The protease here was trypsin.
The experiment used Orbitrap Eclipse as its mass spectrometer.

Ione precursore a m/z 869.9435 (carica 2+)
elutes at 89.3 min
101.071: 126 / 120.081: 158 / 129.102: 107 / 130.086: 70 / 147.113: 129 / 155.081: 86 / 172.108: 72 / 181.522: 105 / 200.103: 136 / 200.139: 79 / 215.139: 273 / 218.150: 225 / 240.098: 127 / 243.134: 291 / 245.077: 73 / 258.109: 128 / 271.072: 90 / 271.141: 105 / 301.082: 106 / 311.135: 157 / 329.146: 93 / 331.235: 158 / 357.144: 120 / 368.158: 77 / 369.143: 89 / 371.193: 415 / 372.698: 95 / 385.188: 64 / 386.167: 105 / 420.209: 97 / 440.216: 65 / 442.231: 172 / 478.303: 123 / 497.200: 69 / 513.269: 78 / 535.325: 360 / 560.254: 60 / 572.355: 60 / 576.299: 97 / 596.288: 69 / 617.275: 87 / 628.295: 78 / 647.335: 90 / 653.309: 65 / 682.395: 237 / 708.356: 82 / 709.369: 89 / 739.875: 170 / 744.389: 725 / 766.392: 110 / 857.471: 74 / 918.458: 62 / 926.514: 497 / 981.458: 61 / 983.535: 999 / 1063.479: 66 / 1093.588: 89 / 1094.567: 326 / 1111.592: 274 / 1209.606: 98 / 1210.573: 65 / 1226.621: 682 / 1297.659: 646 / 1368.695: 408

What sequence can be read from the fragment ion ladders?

A neutral mass of 1737.872 Da follows from the precursor at m/z 869.9435 with charge 2+.

The y ions, taken from the C-terminus, build up from water plus a proton (19.018):
y1 147.113: +128.095 = K
y2 218.150: +71.037 = A
y3 331.235: +113.085 = L/I
y4 478.303: +147.068 = F
y5 535.325: +57.022 = G
y6 682.395: +147.070 = F
y8 926.514: +244.119 = a gap (could be F + P, or L/I + M, in either order)
y9 983.535: +57.021 = G
y10 1111.592: +128.057 = Q
y11 1226.621: +115.029 = D
y12 1297.659: +71.038 = A
y13 1368.695: +71.036 = A
Spacing between the final y ion and MH+: 370.18 = an unassigned stretch

b series | from N-terminus | start H+ (1.007):
b2 243.134: +242.127 = a gap (could be E + L/I, or K + N, in either order)
b3 371.193: +128.059 = Q
b4 442.231: +71.038 = A
b5 513.269: +71.038 = A
b6 628.295: +115.026 = D

From these steps alone: [gap 242.127]QAADQG[gap 244.119]FGFLAK. Read L as L or I.

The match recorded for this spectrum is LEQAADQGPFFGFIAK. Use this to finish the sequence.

242.127 = LE (calculated 242.127)
244.119 = PF (calculated 244.121)
The peptide's calculated mass is 1737.873 Da.

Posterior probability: 0.99
Peak labels: {"y9+": 983.54, "y11+": 1226.62, "y12+": 1297.66, "y8+": 926.51, "b3+": 371.19, "y13+": 1368.70, "y5+": 535.33, "y10-NH3+": 1094.57, "b2+": 243.13, "y10+": 1111.59, "a2+": 215.14, "y6+": 682.40, "y2+": 218.15, "b4+": 442.23, "y14-H2O++": 739.88, "F immonium": 120.08, "y3+": 331.24, "int(EQA-H2O)": 311.14, "int(QA)": 200.10, "y1+": 147.11, "int(EQ)": 258.11, "int(EQ-H2O)": 240.10, "Q immonium": 101.07, "y4+": 478.30, "y1-H2O+": 129.10, "int(QAA)": 271.14, "int(QAAD)": 386.17, "y11-NH3+": 1209.61, "int(EQA)": 329.15, "int(PFFGFI)": 709.37, "int(GP)": 155.08, "y2-H2O+": 200.14, "b6+": 628.30, "b5+": 513.27, "int(QA-CO)": 172.11, "y1-NH3+": 130.09, "int(PFFGF)": 596.29}